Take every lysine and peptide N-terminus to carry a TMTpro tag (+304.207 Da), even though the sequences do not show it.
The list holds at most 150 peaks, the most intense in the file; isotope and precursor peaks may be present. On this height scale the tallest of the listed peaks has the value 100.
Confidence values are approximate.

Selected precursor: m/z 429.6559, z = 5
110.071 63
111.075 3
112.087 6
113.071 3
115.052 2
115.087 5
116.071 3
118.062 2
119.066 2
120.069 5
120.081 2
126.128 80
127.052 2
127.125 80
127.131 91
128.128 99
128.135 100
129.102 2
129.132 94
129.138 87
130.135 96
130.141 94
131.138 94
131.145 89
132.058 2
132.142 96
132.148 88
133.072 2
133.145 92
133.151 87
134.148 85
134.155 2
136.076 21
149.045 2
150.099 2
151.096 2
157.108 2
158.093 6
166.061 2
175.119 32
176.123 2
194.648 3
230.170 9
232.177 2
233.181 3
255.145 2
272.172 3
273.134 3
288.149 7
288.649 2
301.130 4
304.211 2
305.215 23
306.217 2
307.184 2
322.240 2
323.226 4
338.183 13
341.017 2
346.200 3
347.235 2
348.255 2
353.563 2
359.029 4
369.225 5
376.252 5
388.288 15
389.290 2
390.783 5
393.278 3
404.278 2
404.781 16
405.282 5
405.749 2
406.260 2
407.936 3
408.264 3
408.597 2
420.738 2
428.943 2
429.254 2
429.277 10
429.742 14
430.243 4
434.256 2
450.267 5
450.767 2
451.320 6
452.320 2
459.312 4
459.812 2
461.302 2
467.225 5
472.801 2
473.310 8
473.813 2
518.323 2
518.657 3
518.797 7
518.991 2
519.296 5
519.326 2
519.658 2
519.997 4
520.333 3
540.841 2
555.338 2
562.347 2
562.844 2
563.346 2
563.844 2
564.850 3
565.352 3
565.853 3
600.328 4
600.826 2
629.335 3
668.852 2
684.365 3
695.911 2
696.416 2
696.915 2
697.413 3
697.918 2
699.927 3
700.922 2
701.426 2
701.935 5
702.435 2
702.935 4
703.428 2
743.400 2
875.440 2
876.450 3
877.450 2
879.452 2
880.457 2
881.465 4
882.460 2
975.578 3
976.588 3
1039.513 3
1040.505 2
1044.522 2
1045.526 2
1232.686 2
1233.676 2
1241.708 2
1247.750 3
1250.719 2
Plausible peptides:
* AKHYHKEYR 99%
Modifications: only the fixed ones
Chemical formula: C80[13C]21H157N21[15N]6O23
Calculated mass: 2143.2472 Da
Precursor mass error: -1.9 ppm
Matched intensity: 85%
Bonds covered: 8 of 8
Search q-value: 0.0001
Protein match: Large ribosomal subunit protein uL30 (RPL7, P18124)
Position in protein: 54-62
Residues whose order the peaks leave open: none
Matched peaks:
imm(H)	110.071
imm(H) 13C	111.075
imm(R-NH3)	112.087
reporter	126.128
reporter	127.125
reporter	127.131
reporter	128.128
reporter	128.135
reporter	129.132
reporter	129.138
reporter	130.135
reporter	130.141
reporter	131.138
reporter	131.145
reporter	132.142
reporter	132.148
reporter	133.145
reporter	133.151
reporter	134.148
reporter	134.155
imm(Y)	136.076
y1-H2O	157.108
y1-NH3	158.093
y1	175.119
y1 13C	176.123
internal-HY-CO	273.134
internal-HY	301.130
whole tag	305.215
whole tag 13C	306.217
y2	338.183
y5³⁺	346.200
a1	348.255
b1	376.252
b2²⁺	404.781
b2²⁺ 13C	405.282
y4²⁺	450.267
y4²⁺ 13C	450.767
y3	467.225
b3²⁺	473.310
b3²⁺ 13C	473.813
y5²⁺	518.797
y5²⁺ 13C	519.296
y6²⁺	600.328
y6²⁺ 13C	600.826
y7²⁺	668.852

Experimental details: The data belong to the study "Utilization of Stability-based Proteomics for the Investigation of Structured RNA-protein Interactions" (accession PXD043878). Sample from Homo sapiens. Conditions of this sample: strain: LNCaP; material: nuclear lysate. Protease: trypsin. MS/MS on Orbitrap Exploris 480, fragmentation by HCD.